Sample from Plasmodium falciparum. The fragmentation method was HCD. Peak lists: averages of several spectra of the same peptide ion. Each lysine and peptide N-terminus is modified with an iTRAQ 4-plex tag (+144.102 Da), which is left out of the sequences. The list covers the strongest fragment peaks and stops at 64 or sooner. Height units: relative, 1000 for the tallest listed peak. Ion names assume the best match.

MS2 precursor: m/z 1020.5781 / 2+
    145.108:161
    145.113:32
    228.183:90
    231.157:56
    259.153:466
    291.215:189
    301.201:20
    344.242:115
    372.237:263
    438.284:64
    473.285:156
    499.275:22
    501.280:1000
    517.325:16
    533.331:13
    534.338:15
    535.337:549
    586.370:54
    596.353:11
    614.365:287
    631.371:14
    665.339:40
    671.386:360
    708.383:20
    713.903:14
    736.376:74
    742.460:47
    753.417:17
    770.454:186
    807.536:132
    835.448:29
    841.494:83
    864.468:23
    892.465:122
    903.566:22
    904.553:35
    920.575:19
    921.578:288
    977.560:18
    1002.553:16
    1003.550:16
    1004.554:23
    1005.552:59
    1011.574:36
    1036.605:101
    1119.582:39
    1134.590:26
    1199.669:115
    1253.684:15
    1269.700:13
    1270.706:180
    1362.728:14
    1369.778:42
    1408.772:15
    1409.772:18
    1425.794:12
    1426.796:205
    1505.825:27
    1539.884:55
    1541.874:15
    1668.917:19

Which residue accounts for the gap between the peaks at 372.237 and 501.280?
The residue mass of glutamate (E) is 129.043, which matches the gap of 129.043.

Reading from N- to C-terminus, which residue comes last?
Lysine, written K.

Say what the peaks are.
tag ion	145.108
a1	231.157
b1	259.153
y1	291.215
a2	344.242
b2	372.237
y2	438.284
a3	473.285
b3	501.280
y3-H2O	517.325
y3	535.337
a4	586.370
b4-H2O	596.353
b4	614.365
internal NKPF	631.371
internal YDNK	665.339
b5	671.386
y10^2+	713.903
a6	742.460
b11^2+	753.417
b6	770.454
y4	807.536
b7	841.494
y5-NH3	904.553
y5	921.578
b8	1004.554
prec-H2O^2+	1011.574
y6	1036.605
b9	1119.582
y7	1199.669
y8-NH3	1253.684
y8	1270.706
y9	1369.778
y10-NH3	1409.772
y10	1426.796
b11	1505.825
y11	1539.884
y12	1668.917

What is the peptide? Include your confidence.
* NIEIGVAYDNKPFK	near certain